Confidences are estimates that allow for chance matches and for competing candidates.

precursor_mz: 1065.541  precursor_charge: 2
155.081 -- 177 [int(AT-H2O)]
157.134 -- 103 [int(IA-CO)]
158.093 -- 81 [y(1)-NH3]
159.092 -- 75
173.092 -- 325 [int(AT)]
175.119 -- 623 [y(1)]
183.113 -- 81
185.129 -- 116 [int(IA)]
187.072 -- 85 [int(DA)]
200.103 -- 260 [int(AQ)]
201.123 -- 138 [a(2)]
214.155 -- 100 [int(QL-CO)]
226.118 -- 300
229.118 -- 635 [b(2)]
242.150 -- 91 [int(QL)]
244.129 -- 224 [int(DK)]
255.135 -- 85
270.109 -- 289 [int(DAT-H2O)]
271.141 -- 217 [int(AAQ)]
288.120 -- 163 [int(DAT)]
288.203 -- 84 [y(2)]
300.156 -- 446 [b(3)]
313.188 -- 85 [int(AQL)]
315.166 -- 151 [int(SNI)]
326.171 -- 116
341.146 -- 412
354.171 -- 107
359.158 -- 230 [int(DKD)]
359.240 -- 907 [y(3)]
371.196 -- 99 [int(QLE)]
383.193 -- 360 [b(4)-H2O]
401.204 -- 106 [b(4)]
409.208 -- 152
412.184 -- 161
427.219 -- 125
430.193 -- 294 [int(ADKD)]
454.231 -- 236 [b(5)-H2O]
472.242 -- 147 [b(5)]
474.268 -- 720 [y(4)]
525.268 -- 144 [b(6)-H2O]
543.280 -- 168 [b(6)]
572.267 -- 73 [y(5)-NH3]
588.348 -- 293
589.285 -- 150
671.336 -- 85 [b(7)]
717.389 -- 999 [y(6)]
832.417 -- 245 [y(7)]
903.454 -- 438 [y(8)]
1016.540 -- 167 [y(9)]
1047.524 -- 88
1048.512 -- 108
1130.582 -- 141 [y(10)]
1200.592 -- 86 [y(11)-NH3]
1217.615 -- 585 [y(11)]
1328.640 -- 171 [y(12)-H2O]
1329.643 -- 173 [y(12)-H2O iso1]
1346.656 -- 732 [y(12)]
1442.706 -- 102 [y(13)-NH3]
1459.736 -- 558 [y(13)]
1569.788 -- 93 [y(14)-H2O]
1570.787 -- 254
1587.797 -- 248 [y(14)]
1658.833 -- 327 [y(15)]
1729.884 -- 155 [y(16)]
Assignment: LDATAAQLESNIADKDDALR, 99%
Formula: C88H148N26O35
Calculated monoisotopic mass: 2129.0600 Da
Intensity explained: 84%
Bonds covered: 17 of 19
Source protein: Tektin (CHLREDRAFT_24358, A8J8F6)
Residues: 388-407
Protein's organism: Chlamydomonas reinhardtii
Measured neutral mass: 2129.067 Da
Order taken from the database: L1-D2, K15-D16

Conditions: The sample was sourced from Chlamydomonas reinhardtii. The study characterises the ciliary glycocalyx of Chlamydomonas reinhardtii, whose main component is the mucin-like glycoprotein FMG1B, using cryo-EM, cryo-ET and proteomics, and compares wild type with fmg1b and fmg1a-fmg1b mutants. The runs deposited here are in-source CID LC-MS/MS analyses of isolated cilia from the wild-type strain, used to identify N-glycosites of FMG1B. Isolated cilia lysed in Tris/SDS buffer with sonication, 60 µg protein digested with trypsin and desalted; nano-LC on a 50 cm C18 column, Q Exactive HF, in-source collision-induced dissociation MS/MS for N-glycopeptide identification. Recorded for this sample: strain: M32; genotype: wild type; material: isolated cilia. Enzyme: trypsin. The peptide ions were fragmented by HCD; the mass spectrometer was Q Exactive HF.